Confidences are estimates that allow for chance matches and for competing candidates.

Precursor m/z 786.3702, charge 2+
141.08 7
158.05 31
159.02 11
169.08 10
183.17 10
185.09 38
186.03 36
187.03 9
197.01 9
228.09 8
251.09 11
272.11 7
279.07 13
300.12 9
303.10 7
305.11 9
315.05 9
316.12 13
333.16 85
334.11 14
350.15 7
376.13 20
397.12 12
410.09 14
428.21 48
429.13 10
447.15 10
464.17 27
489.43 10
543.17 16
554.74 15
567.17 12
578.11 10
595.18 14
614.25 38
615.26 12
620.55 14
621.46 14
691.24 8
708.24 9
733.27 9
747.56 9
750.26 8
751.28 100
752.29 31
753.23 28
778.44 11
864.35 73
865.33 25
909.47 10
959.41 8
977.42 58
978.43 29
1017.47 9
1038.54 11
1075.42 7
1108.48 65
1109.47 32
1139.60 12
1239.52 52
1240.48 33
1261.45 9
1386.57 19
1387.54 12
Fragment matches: 185.09: y1 +R[Label:13C(6)15N(4)] | 300.12: y2 +D | 428.21: y3 +Q | 543.17: y4 +D | 614.25: y5 +A | 751.28: y6 +H | 376.13: y6²⁺ | 864.35: y7 +I | 977.42: y8 +L | 489.43: y8²⁺ | 1108.48: y9 +M | 554.74: y9²⁺ | 1239.52: y10 +M | 1386.57: y11 +F | 333.16: b3 +NAF | 464.17: b4 +M | 595.18: b5 +M | 708.24: b6 +L | 410.09: y3-H2O | 733.27: y6-H2O | 959.41: y8-H2O | 169.08: b2-NH3 | 315.05: b3-H2O | 316.12: b3-NH3 | 447.15: b4-NH3 | 578.11: b5-NH3 | 691.24: b6-NH3 | 158.05: a2 | 305.11: a3 | 567.17: a5 | 429.13: y3 13C | 615.26: y5 13C | 752.29: y6 13C | 865.33: y7 13C | 978.43: y8 13C | 1109.47: y9 13C | 1240.48: y10 13C
Assignment: NAFMMLIHADQDR[Label:13C(6)15N(4)]
P(correct): 0.99
Chemical formula: C60[13C]6H104N16[15N]4O20S2; Calculated mass: 1570.7260 Da; Intensity explained: 76%; Cleavages seen: 11 of 12; From protein: Coatomer subunit beta (COPB1, P53618); Organism: Homo sapiens; Residues whose order the peaks leave open: N1-A2

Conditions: The sample was sourced from Homo sapiens. The instrument used was Orbitrap Fusion. The fragment scans are low resolution (about ±0.5 m/z).